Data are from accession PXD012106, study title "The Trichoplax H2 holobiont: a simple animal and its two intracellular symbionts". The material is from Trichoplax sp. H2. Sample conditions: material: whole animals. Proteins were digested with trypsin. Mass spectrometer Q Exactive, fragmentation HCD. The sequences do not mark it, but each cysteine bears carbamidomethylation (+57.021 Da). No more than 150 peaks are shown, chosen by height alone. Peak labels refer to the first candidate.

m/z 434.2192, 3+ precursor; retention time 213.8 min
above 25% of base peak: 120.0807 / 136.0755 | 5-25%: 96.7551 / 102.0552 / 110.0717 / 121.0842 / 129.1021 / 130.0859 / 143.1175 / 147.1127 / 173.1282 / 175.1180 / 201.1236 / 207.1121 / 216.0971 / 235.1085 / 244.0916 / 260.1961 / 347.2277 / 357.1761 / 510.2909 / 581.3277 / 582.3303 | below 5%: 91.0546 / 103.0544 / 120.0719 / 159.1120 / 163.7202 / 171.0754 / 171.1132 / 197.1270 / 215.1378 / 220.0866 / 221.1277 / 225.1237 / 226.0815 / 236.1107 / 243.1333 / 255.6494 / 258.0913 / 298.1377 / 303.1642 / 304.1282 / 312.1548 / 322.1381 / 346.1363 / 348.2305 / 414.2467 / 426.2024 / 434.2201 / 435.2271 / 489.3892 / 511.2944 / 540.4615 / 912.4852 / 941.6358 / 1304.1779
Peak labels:
102.0552	Imm-E
120.0807	Imm-F
121.0842	Imm-F isotope
129.1021	y1-18
130.0859	y1-17
136.0755	Imm-Y
147.1127	y1
173.1282	int(SL-28)
201.1236	int(SL)
207.1121	int(SF-28)
215.1378	int(EL-28)
216.0971	a2
225.1237	int(EL-18)
226.0815	b2-18
235.1085	int(SF)
236.1107	int(SF) isotope
243.1333	int(EL)
244.0916	b2
255.6494	y4^2+
260.1961	y2
304.1282	int(AYS-18)
322.1381	int(AYS)
347.2277	y3
348.2305	y3 isotope
357.1761	b3
434.2201	precursor^3+
510.2909	y4
511.2944	y4 isotope
581.3277	y5
582.3303	y5 isotope
Best hit: NELESFAYSLK (0.99)
PTMs: none; Chemical formula: C59H89N13O20; Calculated monoisotopic mass: 1299.6347 Da; Mass error: +0.8 ppm; Bonds covered: 7 of 10; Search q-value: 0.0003; Source protein: Endoplasmic reticulum chaperone BIP (TRIADDRAFT_63625, B3RNC0); Residues: 564-574; Neutral mass: 1299.636 Da; Order not fixed by the main ion series: N1-E2, E4-F6